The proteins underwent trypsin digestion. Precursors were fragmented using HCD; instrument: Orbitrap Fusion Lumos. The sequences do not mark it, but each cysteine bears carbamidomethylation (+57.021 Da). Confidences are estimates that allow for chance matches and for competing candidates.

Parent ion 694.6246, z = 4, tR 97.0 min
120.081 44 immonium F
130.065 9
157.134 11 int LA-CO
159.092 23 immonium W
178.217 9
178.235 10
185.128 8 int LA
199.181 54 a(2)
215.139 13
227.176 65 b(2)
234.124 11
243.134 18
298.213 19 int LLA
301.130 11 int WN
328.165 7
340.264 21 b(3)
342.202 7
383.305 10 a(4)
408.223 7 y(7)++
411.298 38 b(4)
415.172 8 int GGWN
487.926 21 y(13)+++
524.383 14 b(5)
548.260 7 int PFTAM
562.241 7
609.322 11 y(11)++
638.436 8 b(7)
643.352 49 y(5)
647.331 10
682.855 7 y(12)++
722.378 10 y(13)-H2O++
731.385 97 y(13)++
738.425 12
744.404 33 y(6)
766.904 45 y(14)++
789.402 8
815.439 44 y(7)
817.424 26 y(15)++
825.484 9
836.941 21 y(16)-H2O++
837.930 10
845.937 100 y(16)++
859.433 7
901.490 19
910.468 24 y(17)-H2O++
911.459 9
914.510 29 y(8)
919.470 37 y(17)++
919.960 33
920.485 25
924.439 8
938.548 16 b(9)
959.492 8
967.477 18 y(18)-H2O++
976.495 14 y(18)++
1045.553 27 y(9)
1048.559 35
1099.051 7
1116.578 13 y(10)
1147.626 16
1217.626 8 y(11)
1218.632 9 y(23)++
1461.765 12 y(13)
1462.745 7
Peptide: ILLAIGGWNFGTAPFTAMVATPENRK (confidence 99%)
Modifications: none; Bonds covered: 19 of 25; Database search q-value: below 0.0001; Neutral mass: 2774.469 Da
Likely interfering peptide: ELVFYYLIMAK, 2+, precursor 695.38. Ions: b(2) at 243.134, b(3) at 342.202, y(6) at 738.425, y(7) at 901.490, y(8) at 1048.559, y(9) at 1147.626